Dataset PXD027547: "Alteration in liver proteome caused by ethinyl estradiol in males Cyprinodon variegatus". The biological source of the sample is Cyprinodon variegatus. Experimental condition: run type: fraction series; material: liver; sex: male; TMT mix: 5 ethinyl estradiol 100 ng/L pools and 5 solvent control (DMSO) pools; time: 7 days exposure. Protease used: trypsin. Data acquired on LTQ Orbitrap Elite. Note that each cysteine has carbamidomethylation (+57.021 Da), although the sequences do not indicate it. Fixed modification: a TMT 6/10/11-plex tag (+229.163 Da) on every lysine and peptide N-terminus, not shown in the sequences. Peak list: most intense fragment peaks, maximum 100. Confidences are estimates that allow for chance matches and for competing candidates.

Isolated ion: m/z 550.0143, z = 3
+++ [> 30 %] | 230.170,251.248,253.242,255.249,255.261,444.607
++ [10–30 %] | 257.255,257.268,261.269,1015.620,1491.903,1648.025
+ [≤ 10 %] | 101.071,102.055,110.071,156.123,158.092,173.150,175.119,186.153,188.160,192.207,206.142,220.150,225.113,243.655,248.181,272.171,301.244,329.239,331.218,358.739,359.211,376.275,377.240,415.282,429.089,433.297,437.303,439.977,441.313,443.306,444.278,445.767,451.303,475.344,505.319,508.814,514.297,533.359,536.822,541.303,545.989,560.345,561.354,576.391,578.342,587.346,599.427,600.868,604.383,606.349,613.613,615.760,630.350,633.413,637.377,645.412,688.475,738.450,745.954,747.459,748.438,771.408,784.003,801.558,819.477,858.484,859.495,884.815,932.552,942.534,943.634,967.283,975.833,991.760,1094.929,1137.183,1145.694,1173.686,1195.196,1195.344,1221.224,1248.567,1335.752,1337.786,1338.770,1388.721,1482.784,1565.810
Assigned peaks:
ion	m/z
y1	376.275
y2	475.344
y3	576.391
y4	633.413
y5	748.438
y6	819.477
y7	932.552
y8 2+	645.412
b1	359.211
b2 2+	358.739
b3 2+	415.282
b5	1015.620
b6 2+	536.822
b7	1173.686
b7 2+	587.346
b7-H2O 2+	578.342
a1	331.218
a2	688.475
a3	801.558
a7	1145.694
p	1648.025
immonium E	102.055
whole tag	230.170
Peptide call: EKIADGTVK
Probability correct: 0.90
Mods: only the fixed ones
Formula: C65[13C]12H133N14[15N]3O21
Precursor mass error: +2.1 ppm
Cleavages seen: 8 of 8
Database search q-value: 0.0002
Taxon: Cyprinodon variegatus